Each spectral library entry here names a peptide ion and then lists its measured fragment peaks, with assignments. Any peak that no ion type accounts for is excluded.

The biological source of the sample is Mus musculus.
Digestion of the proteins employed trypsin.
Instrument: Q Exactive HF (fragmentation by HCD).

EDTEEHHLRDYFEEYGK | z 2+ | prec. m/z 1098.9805
136.076 102 imm(Y)
204.135 146 y2
367.197 320 y3
496.241 178 y4
625.282 101 y5
741.266 127 b6
772.348 105 y6
851.361 202 b13^2
861.896 133 y13^2
878.340 119 b7
906.878 171 b14-H2O^2
915.883 495 b14^2
935.415 161 y7
976.947 491 y15^2
997.418 266 b15^2
1025.931 240 b16^2
1089.974 999 prec-H2O^2
1262.548 167 b10
1319.630 111 y10
1456.692 152 y11
1830.771 126 b14
P(correct): 99%

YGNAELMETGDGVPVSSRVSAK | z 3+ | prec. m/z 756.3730
104.053 35 imm(M)
129.102 100 y1-H2O
130.086 36 y1-NH3
136.076 386 imm(Y)
147.113 109 y1
186.087 47 internal NA
218.151 36 y2
221.092 83 b2
243.109 38 internal GNA
261.091 41 internal ME
305.184 34 y3
335.135 175 b3
378.177 58 a4
406.172 89 b4
465.773 424 y9^2
518.191 50 b5-NH3
535.216 43 b5
543.821 40 y11^2
629.843 49 y13^2
631.278 37 b6-NH3
648.296 58 b6
680.366 114 y14^2
734.419 160 y7
744.891 106 y15^2
810.407 251 y16^2
833.482 49 y8
866.948 239 y17^2
913.510 45 y9-NH3
922.963 44 y18-NH3^2
930.538 999 y9
966.989 64 y19^2
967.485 89 y19^2 M+1
1052.521 71 y21^2
1053.027 102 y21^2 M+1
1086.634 93 y11
1258.676 45 y13
1359.730 49 y14
P(correct): 99%

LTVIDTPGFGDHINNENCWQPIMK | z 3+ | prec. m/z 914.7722
101.071 141 imm(Q)
104.053 78 imm(M)
110.071 264 imm(H)
120.081 260 imm(F)
129.103 311 y1-H2O
130.087 151 y1-NH3
147.113 424 y1
159.092 130 imm(W)
173.129 195 internal TV-CO
185.165 274 internal VI-CO
187.144 334 a2
197.129 497 b2-H2O
201.123 205 internal TV
213.160 81 internal VI
215.140 420 b2
217.082 129 internal DT
228.134 460 internal IN
278.153 249 y2
296.197 999 b3-H2O
314.209 187 b3
328.186 81 internal VID
488.291 790 y4
905.449 155 y7
1001.947 126 y17^2
1002.469 134 y8-NH3
1041.973 141 y18-NH3^2
1050.475 779 y18^2
1101.004 198 y19^2
1101.502 422 y19^2 M+1
1149.516 134 y20-H2O^2
1158.535 307 y20^2
1206.552 146 y21-NH3^2
1215.069 239 y21^2
1215.560 410 y21^2 M+1
1264.597 144 y22^2
1376.616 206 y11
1489.703 78 y12
P(correct): 99%